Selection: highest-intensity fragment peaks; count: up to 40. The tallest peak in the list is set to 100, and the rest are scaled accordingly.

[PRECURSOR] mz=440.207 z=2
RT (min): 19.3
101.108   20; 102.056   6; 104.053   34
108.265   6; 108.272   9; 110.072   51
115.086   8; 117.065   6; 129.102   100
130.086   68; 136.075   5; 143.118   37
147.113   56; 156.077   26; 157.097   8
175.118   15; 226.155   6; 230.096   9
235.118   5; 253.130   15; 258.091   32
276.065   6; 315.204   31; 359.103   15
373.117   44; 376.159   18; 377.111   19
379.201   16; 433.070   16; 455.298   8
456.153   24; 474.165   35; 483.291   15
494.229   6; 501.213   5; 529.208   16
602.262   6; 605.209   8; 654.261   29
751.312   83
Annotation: 147.113 y1 +K | 379.201 y3 +TM | 494.229 y4 +D | 654.261 y5 +C(cam) | 751.312 y6 +P | 376.159 y6^2 | 226.155 b2 +KP | 501.213 b4 +C(cam)D | 602.262 b5 +T | 129.102 y1-18 | 130.086 y1-17 | 101.108 a1 | 359.103 int(C(cam)DT-18) | 373.117 int(PC(cam)D) | 377.111 int(C(cam)DT) | 474.165 int(PC(cam)DT) | 605.209 int(PC(cam)DTM) | 104.053 imm M
Top candidate: KPC(cam)DTMK (secure)
Mods: carbamidomethylation on C3 | Matched intensity: 62% | Cleavages seen: 6 of 6 | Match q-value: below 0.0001 | Neutral mass: 878.399 Da | Order not shown by the fragments: none

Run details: The sample was prepared from Mus musculus. Sample conditions: strain: C57BL/6J; material: hippocampus; time: 7 days after status epilepticus induction. The peptides result from digestion with trypsin. Instrument for these spectra: Q Exactive.